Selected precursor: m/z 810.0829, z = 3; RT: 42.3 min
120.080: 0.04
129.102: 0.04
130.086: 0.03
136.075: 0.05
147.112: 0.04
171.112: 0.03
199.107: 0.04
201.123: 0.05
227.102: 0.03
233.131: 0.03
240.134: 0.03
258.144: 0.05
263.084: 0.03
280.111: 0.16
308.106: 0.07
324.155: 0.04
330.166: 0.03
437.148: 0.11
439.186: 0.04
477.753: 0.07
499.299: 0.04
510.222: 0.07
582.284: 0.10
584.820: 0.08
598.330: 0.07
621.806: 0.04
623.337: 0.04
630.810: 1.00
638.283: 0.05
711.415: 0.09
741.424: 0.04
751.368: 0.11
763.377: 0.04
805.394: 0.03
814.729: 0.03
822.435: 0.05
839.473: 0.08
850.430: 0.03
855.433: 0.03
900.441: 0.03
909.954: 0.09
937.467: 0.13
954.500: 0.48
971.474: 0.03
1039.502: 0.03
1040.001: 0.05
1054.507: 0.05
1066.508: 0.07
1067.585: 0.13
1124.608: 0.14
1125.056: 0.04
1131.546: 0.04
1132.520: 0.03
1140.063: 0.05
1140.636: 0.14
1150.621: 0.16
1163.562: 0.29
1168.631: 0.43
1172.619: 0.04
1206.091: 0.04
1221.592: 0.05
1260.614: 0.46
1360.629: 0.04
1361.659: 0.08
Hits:
1) VNRVELQDITPPESVLQAM(+31.99)EK: 90%
PTMs: dioxidation on M19
Calculated mass: 2427.2315 Da
Precursor mass error: -1.9 ppm
Intensity explained: 75%
Bond coverage: 15 of 20
Peak labels: 147.11 is y_1, 439.19 is y_3, 510.22 is y_4, 638.28 is y_5, 751.37 is y_6, 850.43 is y_7, 937.47 is y_8, 1066.51 is y_9, 1163.56 is y_10, 582.28 is y_10++, 1260.61 is y_11, 630.81 is y_11++, 1361.66 is y_12, 598.33 is b_5, 711.42 is b_6, 839.47 is b_7, 954.50 is b_8, 477.75 is b_8++, 1067.59 is b_9, 1168.63 is b_10, 584.82 is b_10++, 129.10 is y_1-H2O, 130.09 is y_1-NH3, 258.14 is y_2-H2O, 621.81 is y_11-H2O++, 971.47 is y_17-H2O++, 1150.62 is b_10-H2O, 1140.64 is a_10, 171.11 is internal-TP-CO, 199.11 is internal-TP, 227.10 is internal-PE, 324.16 is internal-PPE, 330.17 is internal-DIT, 623.34 is internal-PPESVL

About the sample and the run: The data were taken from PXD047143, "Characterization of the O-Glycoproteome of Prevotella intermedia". Origin (species): Prevotella intermedia ATCC 25611 = DSM 20706. Recorded for this sample: strain: ATCC 25611. Digestion enzyme: trypsin. Instrument = Orbitrap Fusion Lumos.